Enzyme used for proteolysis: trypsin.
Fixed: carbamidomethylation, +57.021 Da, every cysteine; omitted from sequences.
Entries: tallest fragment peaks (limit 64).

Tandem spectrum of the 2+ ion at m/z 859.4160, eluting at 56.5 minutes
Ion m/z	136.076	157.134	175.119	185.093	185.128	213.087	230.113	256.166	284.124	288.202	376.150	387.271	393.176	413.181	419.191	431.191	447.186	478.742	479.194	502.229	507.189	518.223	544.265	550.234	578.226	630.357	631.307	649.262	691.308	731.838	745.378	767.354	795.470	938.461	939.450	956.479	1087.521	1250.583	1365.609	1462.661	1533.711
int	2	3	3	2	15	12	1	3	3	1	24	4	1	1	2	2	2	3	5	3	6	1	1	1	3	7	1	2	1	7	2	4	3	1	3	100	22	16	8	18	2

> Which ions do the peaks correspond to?
y1 at 175.119 | y2 at 288.202 | y3 at 387.271 | y5 at 630.357 | y6 at 745.378 | y8 at 956.479 | y8++ at 478.742 | y9 at 1087.521 | y9++ at 544.265 | y10 at 1250.583 | y11 at 1365.609 | y12 at 1462.661 | y12++ at 731.838 | y13 at 1533.711 | y13++ at 767.354 | b2 at 185.128 | b3 at 256.166 | b6 at 631.307 | y8-H2O at 938.461 | y8-NH3 at 939.450 | a2 at 157.134 | internal PD-CO at 185.093 | internal PD at 213.087 | internal APD at 284.124 | internal PDY at 376.150 | internal APDY at 447.186 | internal PDYM at 507.189 | Y immonium at 136.076

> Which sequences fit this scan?
IAAPDYMPNDQDVLR (99%)

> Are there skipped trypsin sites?
There are none.